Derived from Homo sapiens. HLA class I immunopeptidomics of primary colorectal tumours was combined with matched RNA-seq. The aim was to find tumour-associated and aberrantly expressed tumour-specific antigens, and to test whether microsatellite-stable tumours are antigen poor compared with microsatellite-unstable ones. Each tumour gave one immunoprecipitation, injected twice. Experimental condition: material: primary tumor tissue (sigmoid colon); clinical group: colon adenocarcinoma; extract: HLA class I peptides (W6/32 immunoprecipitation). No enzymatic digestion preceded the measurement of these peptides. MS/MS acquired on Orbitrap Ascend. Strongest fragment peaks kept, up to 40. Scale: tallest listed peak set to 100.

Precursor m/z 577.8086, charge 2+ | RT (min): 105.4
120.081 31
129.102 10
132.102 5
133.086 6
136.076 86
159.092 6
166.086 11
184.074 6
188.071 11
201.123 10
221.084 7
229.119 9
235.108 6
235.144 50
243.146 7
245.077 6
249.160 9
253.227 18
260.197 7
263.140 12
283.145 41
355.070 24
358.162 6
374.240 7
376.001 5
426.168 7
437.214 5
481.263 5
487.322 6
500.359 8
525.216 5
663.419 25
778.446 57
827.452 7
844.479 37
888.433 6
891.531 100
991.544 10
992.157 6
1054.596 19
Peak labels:
mz,ion
120.081,F immonium
132.102,y1+
136.076,Y immonium
260.197,y2+
283.145,a2+
358.162,int DEI
374.240,y3+
426.168,b3+
487.322,y4+
827.452,y7-NH3+
844.479,y7+
991.544,y8+
Potential peptides:
1) YFDEILNKL (prob. 0.99)
Modifications: none
Monoisotopic mass: 1153.6019 Da
Bonds covered: 7 of 8
From protein: Plexin-C1 (PLXNC1, O60486)
Location: 1531-1539
Protein's organism: Homo sapiens
Another precursor seems to contribute: VYLDYIRVI, 2+, precursor 577.34. Ions: b2+ 263.140, y4+ 500.359, y5+ 663.419, y6+ 778.446, y7+ 891.531, y8+ 1054.596